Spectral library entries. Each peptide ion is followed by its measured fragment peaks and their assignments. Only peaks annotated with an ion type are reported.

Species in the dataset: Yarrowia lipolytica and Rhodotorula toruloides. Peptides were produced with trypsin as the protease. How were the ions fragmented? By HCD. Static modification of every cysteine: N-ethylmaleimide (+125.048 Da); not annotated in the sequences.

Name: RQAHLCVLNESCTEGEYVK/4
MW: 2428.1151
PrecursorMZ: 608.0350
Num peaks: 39
129.1012 11 y1-H2O
130.0850 17 y1-NH3
136.0745 22 immonium Y
147.1116 31 y1
228.1339 5 internal LN
231.0969 6 internal TE
244.0915 6 internal NE
246.1807 8 y2
293.1118 38 internal EY
350.1336 7 internal GEY
409.2422 13 y3
413.2006 7 y7(2+)
417.7040 43 b6(2+)
430.5508 10 b10(3+)
459.5603 8 b11(3+)
467.2383 89 b7(2+)
493.2595 18 b4
523.7811 61 b8(2+)
527.2286 13 y8(2+)
580.8018 100 b9(2+)
595.3074 62 y5
606.3438 10 b5
636.8113 6 b10-NH3(2+)
645.3224 98 b10(2+)
679.8341 46 b11-H2O(2+)
688.8398 39 b11(2+)
706.3450 6 y6-H2O
724.3502 47 y6
793.8651 8 b12-H2O(2+)
808.3596 38 y7-NH3
825.3964 77 y7
844.3865 8 b13-H2O(2+)
853.3806 5 b13(2+)
933.4700 20 b7
1010.9490 7 b16(2+)
1046.5547 23 b8
1053.4512 54 y8
1122.4792 5 y9-H2O
1140.4833 13 y9
Probability: 99%

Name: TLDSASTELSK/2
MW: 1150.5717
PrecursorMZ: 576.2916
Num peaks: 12
129.1013 30 y1-H2O
130.0862 16 y1-NH3
147.1116 43 y1
187.1429 100 a2
215.1372 26 b2
234.1432 24 y2
470.2257 12 b5-H2O
567.2955 35 precursor-H2O(2+)
664.3519 14 y6
735.3947 12 y7
822.4224 15 y8
937.4464 89 y9
Probability: 99%